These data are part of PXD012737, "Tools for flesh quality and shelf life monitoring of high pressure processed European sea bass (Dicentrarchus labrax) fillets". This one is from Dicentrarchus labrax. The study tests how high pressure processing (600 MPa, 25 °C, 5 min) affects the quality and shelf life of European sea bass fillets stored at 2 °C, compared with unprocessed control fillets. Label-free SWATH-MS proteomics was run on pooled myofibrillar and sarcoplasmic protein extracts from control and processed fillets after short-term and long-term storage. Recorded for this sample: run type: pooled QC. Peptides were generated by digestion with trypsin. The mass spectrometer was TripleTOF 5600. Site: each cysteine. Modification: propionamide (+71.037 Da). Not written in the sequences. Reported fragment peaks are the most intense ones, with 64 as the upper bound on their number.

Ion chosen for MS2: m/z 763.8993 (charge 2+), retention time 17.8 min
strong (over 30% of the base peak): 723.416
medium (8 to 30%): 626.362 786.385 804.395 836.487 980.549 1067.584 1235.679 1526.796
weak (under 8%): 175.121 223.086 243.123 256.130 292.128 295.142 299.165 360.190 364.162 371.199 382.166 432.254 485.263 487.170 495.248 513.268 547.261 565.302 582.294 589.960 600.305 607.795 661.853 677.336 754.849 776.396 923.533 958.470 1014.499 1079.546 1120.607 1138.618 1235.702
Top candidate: GFSPASGSIPGPPVTR [confident]
Modified residues: none | Precursor mass error: -3.2 ppm | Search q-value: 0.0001 | Protein match: Inter-alpha-trypsin inhibitor heavy chain 3b, tandem duplicate 1 (LOC127372346, A0A8P4KPX1) | Protein's organism: Dicentrarchus labrax | Observed mass: 1525.784 Da
Identified fragments: y1 at 175.121 | int. SPA at 256.130 | b3 at 292.128 | int. PASGSI at 513.268 | b6 at 547.261 | y6 at 626.362 | y14++ at 661.853 | y7 at 723.416 | a9 at 776.396 | b9-H2O at 786.385 | b9 at 804.395 | y8 at 836.487 | y9 at 923.533 | b11 at 958.470 | y10 at 980.549 | y11 at 1067.584 | y12-H2O at 1120.607 | y12 at 1138.618 | y13 at 1235.679 | prec at 1526.796